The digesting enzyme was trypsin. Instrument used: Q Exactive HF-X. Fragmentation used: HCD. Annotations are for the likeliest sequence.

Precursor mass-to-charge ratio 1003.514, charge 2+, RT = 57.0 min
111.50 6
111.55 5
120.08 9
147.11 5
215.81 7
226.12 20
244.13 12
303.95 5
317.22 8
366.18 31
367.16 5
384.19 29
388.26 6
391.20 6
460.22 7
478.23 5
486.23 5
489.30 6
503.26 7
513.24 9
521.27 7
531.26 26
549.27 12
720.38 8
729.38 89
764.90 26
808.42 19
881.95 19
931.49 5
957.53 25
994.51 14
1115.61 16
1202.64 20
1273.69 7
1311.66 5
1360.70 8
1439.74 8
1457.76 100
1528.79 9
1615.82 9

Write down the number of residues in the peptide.
Its length is 21 residues.

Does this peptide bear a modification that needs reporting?
No modifications to list.

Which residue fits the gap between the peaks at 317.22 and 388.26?
For a gap of 71.04, the match is alanine (A), with residue mass 71.04.

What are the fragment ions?
147.11 is y1 +K, 317.22 is y3 +GL, 388.26 is y4 +A, 489.30 is y5 +T, 957.53 is y9, 1115.61 is y11 +GT, 1202.64 is y12 +S, 1360.70 is y14 +SA, 1457.76 is y15 +P, 729.38 is y15++, 1528.79 is y16 +A, 764.90 is y16++, 1615.82 is y17 +S, 808.42 is y17++, 881.95 is y18++ +F, 931.49 is y19++ +V, 244.13 is b3 +GSV, 391.20 is b4 +F, 478.23 is b5 +S, 549.27 is b6 +A, 1439.74 is y15-H2O, 720.38 is y15-H2O++, 226.12 is b3-H2O, 460.22 is b5-H2O, 531.26 is b6-H2O, 521.27 is a6, 994.51 is precursor-H2O++, 120.08 is immonium F

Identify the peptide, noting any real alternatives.
GSVFSAPSASGTPNKETAGLK [very strong]

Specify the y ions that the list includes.
y1, y3, y4, y5, y9, y11, y12, y14, y15, y16, y17, y18 and y19.

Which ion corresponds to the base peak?
You are looking at y15 at m/z 1457.76, which corresponds to the last 15 residues (PSASGTPNKETAGLK), charge 1+.

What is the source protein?
Caldesmon 1 (Cald1, E9QA15), residues 694 to 714.